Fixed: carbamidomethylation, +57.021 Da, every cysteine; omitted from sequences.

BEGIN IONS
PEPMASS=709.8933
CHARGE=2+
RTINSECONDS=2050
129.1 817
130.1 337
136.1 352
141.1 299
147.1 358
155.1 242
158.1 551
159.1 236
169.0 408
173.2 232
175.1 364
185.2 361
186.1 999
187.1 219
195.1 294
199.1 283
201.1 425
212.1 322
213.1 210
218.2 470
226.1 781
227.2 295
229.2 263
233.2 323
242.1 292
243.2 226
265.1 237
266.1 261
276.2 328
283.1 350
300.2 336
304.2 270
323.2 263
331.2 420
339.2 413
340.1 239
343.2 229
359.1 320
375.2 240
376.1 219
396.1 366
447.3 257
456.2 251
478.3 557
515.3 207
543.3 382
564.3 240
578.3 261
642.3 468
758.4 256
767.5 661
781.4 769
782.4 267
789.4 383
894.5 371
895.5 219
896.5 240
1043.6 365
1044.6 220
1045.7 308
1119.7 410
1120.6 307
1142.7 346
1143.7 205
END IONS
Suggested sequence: NANPQLGFVFLAK - 0.99
Chemical formula: C67H103N17O17
Calculated mass: 1417.7718 Da
Precursor error: +0.2 ppm
Matched intensity: 34%
Backbone bonds with an ion: 8 of 12
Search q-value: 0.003
Residues whose order the peaks leave open: N1-A2, P4-Q5, G7-V9
Labelled peaks:
- y1 +K, 147.1
- y2 +A, 218.2
- y3 +L, 331.2
- y4 +F, 478.3
- y7 +GFV, 781.4
- y8 +L, 894.5
- y10 +PQ, 1119.7
- b2 +NA, 186.1
- b3 +N, 300.2
- y1-H2O, 129.1
- b2-NH3, 169.0
- b3-NH3, 283.1
- a2, 158.1
- y7 iso1, 782.4
- y8 iso1, 895.5
- y10 iso1, 1120.6

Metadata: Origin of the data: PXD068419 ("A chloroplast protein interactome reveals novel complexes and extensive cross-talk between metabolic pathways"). The sample was obtained from Chlamydomonas reinhardtii. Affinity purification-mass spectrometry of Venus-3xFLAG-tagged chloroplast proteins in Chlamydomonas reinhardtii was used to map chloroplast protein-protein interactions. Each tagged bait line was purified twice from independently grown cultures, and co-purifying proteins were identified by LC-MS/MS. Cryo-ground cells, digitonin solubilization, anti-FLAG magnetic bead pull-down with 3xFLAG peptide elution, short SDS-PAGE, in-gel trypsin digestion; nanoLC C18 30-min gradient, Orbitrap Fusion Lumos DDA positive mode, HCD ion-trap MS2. Sample conditions: material: cells; genotype: expressing Venus-3xFLAG-tagged chloroplast protein; treatment: anti-FLAG affinity purification; medium: TP medium, air bubbling, 150 umol photons m-2 s-1 light; extract: FLAG pull-down eluate, in-gel tryptic digest. Proteolysis was carried out with trypsin. The spectra were recorded on Orbitrap Fusion Lumos. Low-resolution MS/MS; allow 0.5 m/z on fragment masses.